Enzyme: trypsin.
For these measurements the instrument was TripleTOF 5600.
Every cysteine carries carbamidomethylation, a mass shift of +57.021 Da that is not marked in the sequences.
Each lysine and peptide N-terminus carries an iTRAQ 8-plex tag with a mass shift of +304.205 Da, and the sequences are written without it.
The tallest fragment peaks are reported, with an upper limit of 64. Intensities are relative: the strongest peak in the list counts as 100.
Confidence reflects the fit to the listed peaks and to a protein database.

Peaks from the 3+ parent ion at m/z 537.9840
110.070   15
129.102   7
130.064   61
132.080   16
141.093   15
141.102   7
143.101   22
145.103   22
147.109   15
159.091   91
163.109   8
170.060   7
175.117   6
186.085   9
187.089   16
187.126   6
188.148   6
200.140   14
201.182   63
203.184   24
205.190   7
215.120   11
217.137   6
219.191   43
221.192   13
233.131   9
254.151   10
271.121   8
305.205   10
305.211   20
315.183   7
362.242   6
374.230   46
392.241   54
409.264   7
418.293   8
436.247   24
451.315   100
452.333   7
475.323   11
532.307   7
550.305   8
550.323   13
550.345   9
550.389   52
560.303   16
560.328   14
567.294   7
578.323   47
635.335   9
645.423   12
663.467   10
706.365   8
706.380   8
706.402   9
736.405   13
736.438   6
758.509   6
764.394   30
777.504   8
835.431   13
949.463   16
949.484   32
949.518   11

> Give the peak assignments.
159.091 W immonium
186.085 int. AN
305.211 intact tag
392.241 b1
451.315 y1
532.307 precursor-NH3+++
550.323 a2
550.389 y2
560.303 b2-H2O
578.323 b2
663.467 y3
736.405 a3
764.394 b3
777.504 y4
835.431 b4
949.484 b5

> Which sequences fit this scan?
SWWANLVK
Match confidence: 0.99